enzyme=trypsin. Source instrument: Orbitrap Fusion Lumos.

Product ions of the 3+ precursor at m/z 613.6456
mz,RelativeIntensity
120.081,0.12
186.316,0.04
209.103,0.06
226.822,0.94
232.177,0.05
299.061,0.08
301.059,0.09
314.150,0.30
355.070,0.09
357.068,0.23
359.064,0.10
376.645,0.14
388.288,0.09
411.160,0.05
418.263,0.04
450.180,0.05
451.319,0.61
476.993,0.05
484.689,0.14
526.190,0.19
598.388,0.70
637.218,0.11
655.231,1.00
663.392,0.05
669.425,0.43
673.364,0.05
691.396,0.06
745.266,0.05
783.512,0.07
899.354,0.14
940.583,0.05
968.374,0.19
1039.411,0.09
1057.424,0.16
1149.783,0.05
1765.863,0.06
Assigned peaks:
451.32	y1
598.39	y2
669.43	y3
940.58	y6
209.10	b2
411.16	b4
526.19	b5
655.23	b6
376.65	b7++
899.35	b8
450.18	b8++
1057.42	b10
637.22	b6-H2O
968.37	b9-H2O
484.69	b9-H2O++
1039.41	b10-H2O
120.08	Imm-F
Candidate peptides:
- HASDDEPFSALAFK[TMTpro], 99%
Formula: C77[13C]7H124N18[15N]2O26; Calculated monoisotopic mass: 1837.9171 Da; Explained intensity: 63%; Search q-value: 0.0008